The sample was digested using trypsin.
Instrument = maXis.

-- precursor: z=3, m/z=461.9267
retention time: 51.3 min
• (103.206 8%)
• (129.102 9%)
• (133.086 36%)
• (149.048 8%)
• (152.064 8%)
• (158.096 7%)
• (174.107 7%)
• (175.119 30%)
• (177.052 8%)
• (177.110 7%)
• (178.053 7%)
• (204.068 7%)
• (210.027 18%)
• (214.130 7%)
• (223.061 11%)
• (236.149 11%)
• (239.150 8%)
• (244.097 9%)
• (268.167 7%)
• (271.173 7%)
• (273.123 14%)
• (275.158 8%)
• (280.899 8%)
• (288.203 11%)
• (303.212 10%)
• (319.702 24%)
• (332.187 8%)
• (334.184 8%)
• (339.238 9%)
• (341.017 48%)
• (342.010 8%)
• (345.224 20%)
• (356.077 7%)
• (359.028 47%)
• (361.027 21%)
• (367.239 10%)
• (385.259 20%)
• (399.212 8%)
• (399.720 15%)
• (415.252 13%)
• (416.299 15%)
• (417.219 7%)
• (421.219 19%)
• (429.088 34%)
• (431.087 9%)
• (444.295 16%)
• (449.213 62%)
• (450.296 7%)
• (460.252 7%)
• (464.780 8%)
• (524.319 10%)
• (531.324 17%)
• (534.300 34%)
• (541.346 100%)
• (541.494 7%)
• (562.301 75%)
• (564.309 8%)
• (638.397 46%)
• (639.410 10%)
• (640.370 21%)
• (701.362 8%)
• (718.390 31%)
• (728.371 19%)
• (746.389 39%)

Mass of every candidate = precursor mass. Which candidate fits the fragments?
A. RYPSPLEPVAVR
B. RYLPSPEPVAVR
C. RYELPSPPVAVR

C (RYELPSPPVAVR). Matched fragment ions of the b and y series: 6 for A, 5 for B and 10 for C.

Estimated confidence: 99%
Peak labels: y1 (175.119); y3 (345.224); y4 (444.295); y5 (541.346); y5++ (271.173); y6 (638.397); y6++ (319.702); b3 (449.213); b4 (562.301); b6 (746.389); y1-NH3 (158.096); y5-NH3 (524.319); b6-H2O (728.371); a3 (421.219); a4 (534.300); a6 (718.390); int. PVA (268.167)